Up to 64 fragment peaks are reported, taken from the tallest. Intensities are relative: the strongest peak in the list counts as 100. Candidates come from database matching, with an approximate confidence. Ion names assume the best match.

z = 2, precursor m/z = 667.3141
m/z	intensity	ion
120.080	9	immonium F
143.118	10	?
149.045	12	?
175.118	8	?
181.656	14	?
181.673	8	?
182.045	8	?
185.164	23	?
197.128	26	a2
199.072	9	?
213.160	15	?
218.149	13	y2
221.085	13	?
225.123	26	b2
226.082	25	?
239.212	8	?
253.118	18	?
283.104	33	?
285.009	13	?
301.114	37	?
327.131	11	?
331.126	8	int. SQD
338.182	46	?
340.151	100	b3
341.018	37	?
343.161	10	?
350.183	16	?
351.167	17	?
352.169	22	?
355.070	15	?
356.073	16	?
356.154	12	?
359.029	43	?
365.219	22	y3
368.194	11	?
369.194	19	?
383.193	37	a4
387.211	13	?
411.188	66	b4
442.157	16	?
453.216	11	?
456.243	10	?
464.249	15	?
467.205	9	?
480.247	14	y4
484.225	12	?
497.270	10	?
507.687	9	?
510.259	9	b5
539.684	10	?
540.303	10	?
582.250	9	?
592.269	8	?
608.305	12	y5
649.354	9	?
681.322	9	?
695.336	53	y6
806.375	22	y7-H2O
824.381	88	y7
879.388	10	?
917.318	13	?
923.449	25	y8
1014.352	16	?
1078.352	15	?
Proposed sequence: (-17.03)-QLDAVESQDFAK
How sure: very high, 99%
Other candidates: n/a
Elemental formula: C58H88N14O22
Mass error: -4.6 ppm
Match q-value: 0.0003
Taxon: Mycobacterium tuberculosis
Measured neutral mass: 1332.614 Da
Order not shown by the fragments: Q1-L2, A11-K12

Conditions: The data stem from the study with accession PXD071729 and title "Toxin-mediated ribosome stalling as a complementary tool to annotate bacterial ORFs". The sample was sourced from Mycobacterium tuberculosis H37Rv. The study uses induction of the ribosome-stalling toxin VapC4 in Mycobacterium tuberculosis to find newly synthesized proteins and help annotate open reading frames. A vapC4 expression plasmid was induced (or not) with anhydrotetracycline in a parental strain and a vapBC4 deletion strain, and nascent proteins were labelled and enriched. Cleavage enzyme: trypsin. The instrument used was Orbitrap Eclipse.